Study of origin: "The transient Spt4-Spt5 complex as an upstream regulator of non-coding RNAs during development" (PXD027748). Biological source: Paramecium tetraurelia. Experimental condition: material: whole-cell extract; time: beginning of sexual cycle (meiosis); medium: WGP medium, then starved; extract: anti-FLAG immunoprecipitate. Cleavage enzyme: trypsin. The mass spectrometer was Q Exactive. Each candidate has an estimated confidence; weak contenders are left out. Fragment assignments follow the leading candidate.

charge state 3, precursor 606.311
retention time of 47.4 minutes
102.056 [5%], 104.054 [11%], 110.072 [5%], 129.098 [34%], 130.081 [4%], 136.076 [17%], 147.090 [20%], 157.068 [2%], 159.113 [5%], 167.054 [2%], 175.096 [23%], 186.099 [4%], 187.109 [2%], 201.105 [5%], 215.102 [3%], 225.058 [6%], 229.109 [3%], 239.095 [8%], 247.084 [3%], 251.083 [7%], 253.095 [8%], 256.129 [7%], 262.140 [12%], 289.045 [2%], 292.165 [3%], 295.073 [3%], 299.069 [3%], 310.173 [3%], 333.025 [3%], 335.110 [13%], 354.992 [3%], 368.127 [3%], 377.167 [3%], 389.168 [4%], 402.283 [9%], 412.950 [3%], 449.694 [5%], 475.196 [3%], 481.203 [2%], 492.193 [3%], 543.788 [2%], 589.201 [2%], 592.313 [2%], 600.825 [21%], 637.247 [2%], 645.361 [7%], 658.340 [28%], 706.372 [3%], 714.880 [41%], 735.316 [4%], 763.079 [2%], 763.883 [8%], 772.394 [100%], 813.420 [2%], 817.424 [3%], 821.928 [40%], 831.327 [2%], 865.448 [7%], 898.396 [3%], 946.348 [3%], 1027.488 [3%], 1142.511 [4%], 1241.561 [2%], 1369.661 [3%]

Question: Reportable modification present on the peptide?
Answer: Nope.

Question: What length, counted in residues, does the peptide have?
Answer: Residue count: 16.

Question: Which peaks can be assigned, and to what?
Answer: {"internal SV-28": 159.113, "internal SV": 187.109, "internal VD": 215.102, "b3-18": 256.129, "b4": 389.168, "y3": 402.283, "y10-17^2": 592.313, "y10^2": 600.825, "y5": 645.361, "y11^2": 658.340, "y12-17^2": 706.372, "y12^2": 714.880, "y13-17^2": 763.883, "y13^2": 772.394, "y14-17^2": 813.420, "y14^2": 821.928, "y15^2": 865.448}

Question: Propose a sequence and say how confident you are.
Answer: SSVDIDNLRGDQDVKR
Conf.: firm, 99%

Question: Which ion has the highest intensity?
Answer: That peak, m/z 772.394, is y13^2: the last 13 residues (DIDNLRGDQDVKR), charge 2+.

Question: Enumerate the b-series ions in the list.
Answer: b4.